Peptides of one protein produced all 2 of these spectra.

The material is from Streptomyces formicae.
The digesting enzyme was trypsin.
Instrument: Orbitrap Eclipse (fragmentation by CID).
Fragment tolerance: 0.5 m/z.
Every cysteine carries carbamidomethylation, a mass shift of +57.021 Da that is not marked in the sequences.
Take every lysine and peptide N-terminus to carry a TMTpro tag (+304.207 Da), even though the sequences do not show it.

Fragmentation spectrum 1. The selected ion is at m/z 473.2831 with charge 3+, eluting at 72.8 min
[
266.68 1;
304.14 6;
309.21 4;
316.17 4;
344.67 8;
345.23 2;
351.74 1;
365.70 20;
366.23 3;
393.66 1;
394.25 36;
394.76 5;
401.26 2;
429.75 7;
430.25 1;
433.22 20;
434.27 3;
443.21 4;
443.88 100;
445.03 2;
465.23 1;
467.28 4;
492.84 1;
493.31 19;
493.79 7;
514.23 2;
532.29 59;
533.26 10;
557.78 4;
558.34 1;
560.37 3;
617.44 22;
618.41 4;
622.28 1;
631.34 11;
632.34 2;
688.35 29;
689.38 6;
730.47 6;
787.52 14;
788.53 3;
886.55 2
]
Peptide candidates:
- ALAGLGVVEER | 0.99
Peak annotations:
304.14,y2
433.22,y3
532.29,y4
631.34,y5
316.17,y5++
688.35,y6
344.67,y6++
401.26,y7++
429.75,y8++
560.37,b3
617.44,b4
730.47,b5
365.70,b5++
787.52,b6
394.25,b6++
886.55,b7
443.88,b7++
493.31,b8++
557.78,b9++
434.27,y3 isotope
533.26,y4 isotope
618.41,b4 isotope
632.34,y5 isotope
689.38,y6 isotope
788.53,b6 isotope

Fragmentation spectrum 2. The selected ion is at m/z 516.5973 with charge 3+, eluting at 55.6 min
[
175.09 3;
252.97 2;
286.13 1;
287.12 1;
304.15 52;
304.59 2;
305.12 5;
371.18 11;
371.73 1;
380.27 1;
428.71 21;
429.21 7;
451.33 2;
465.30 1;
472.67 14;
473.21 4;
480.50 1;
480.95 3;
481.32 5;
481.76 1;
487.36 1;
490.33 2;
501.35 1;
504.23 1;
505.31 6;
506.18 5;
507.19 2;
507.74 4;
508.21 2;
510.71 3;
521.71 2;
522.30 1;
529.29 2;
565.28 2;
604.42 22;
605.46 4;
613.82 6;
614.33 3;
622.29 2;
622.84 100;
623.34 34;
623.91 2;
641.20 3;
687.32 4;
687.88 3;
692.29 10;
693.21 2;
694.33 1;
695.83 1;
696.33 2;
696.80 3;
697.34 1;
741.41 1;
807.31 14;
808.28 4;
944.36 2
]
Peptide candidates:
- SIVHDWSDER | 0.99
Peak annotations:
175.09,y1
304.15,y2
692.29,y5
807.31,y6
944.36,y7
472.67,y7++
505.31,b2
604.42,b3
371.18,b4++
428.71,b5++
622.84,b8++
687.32,b9++
613.82,b8-H2O++
605.46,b3 isotope
693.21,y5 isotope
808.28,y6 isotope

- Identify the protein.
  O-methyltransferase, family 2 (KY5_6801, A0A291QJB7).

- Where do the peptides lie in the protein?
  ALAGLGVVEER (65-75), SIVHDWSDER (246-255).

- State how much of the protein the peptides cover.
  The coverage comes to 21 of 344 residues, or 6%.